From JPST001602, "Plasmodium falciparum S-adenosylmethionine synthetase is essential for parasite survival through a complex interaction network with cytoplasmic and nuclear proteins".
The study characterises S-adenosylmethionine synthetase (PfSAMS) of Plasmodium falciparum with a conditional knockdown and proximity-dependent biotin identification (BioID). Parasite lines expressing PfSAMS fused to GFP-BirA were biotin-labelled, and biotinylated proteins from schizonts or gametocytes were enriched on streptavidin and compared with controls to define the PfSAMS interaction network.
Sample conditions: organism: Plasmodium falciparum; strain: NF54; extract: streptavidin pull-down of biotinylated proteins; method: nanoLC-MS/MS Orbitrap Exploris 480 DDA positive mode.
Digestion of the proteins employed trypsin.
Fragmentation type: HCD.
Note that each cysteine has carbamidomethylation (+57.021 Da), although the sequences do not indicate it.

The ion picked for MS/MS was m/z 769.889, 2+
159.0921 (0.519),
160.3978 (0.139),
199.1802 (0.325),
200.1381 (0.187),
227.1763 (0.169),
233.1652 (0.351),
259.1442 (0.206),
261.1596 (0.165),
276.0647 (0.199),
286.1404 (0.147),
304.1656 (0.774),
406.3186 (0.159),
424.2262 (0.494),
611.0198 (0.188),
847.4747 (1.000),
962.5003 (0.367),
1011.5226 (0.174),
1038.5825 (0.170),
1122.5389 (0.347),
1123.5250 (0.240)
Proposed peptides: {"GVFLCDPLNVNYK": "90%"}
Molecular formula: C70H107N17O20S
Monoisotopic mass: 1537.7599 Da
Share of listed intensity explained: 58%
Neutral mass: 1537.763 Da
Residues whose order the peaks leave open: G1-F3, P7-V10, N11-K13
Fragment matches:
mz,ion
847.4747,y7
304.1656,b3
424.2262,y3
962.5003,y8
233.1652,int FL-CO
1122.5389,y9
276.0647,int CD
261.1596,int FL